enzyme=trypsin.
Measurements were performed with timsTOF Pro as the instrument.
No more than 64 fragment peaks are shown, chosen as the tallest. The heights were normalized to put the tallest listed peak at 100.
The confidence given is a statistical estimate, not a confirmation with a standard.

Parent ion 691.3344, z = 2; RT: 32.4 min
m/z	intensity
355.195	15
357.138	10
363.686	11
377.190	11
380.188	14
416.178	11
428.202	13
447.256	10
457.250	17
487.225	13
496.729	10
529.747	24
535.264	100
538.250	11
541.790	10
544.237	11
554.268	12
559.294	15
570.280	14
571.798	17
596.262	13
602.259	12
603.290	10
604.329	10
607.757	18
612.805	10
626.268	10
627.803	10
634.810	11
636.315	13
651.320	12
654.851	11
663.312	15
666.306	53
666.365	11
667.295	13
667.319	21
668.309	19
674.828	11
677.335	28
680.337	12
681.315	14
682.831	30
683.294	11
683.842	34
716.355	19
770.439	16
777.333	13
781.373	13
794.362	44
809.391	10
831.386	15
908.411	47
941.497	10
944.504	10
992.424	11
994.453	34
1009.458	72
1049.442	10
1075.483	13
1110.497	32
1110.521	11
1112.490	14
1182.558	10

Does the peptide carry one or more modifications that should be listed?
Yes, list propionamide on C11.

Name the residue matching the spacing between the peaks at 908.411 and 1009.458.
It works out to 101.047, which fits threonine (T) (residue mass 101.048).

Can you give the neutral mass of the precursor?
The m/z less the proton mass (1.00728), all multiplied by 2, is 1380.654 Da.

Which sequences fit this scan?
GTLTTNQMSVC(pam)R (prob. 99%)

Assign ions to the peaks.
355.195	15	b4-H2O
357.138	10	n/a
363.686	11	n/a
377.190	11	n/a
380.188	14	n/a
416.178	11	n/a
428.202	13	n/a
447.256	10	n/a
457.250	17	n/a
487.225	13	n/a
496.729	10	n/a
529.747	24	n/a
535.264	100	y4
538.250	11	n/a
541.790	10	n/a
544.237	11	n/a
554.268	12	n/a
559.294	15	n/a
570.280	14	b6-H2O
571.798	17	n/a
596.262	13	n/a
602.259	12	n/a
603.290	10	y10-H2O²⁺
604.329	10	n/a
607.757	18	n/a
612.805	10	n/a
626.268	10	n/a
627.803	10	n/a
634.810	11	n/a
636.315	13	n/a
651.320	12	n/a
654.851	11	n/a
663.312	15	n/a
666.306	53	y5
666.365	11	n/a
667.295	13	n/a
667.319	21	n/a
668.309	19	n/a
674.828	11	n/a
677.335	28	n/a
680.337	12	n/a
681.315	14	n/a
682.831	30	n/a
683.294	11	n/a
683.842	34	n/a
716.355	19	b7
770.439	16	n/a
777.333	13	y6-NH3
781.373	13	n/a
794.362	44	y6
809.391	10	n/a
831.386	15	n/a
908.411	47	y7
941.497	10	n/a
944.504	10	n/a
992.424	11	y8-NH3
994.453	34	n/a
1009.458	72	y8
1049.442	10	n/a
1075.483	13	n/a
1110.497	32	y9
1110.521	11	n/a
1112.490	14	n/a
1182.558	10	n/a

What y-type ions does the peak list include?
y4, y5, y6, y7, y8 and y9.

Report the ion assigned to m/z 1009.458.
m/z 1009.458 is labelled y8, which refers to the last 8 residues (TNQMSVCR), charge 1+.